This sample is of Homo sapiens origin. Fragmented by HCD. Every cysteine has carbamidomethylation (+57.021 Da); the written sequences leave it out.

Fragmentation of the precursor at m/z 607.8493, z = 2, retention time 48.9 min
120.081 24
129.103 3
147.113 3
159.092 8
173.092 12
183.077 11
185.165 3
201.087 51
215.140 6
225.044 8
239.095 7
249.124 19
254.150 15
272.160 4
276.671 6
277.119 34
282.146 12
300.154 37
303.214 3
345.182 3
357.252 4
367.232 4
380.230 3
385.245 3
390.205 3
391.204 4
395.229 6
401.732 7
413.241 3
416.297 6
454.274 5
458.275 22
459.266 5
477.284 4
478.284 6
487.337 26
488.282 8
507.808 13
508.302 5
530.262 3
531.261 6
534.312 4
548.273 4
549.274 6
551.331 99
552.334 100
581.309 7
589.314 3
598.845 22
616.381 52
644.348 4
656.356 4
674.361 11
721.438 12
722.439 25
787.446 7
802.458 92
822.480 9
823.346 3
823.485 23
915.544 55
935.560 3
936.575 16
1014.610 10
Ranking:
1) EAVLWEALRK	0.99
Formula: C56H91N15O15
Calculated monoisotopic mass: 1213.6819 Da
Error: +1.8 ppm
Neutral mass: 1213.684 Da
Residues the ladder does not order: E1-A2
Peak labels:
129.103	y1-H2O
147.113	y1
159.092	Imm-W
173.092	a2
183.077	b2-H2O
201.087	b2
272.160	a3
282.146	b3-H2O
300.154	b3
303.214	y2
385.245	a4
395.229	b4-H2O
401.732	y6 2+
413.241	b4
416.297	y3
458.275	y7 2+
487.337	y4
507.808	y8 2+
581.309	b5-H2O
598.845	precursor-H2O 2+
616.381	y5
802.458	y6
915.544	y7
1014.610	y8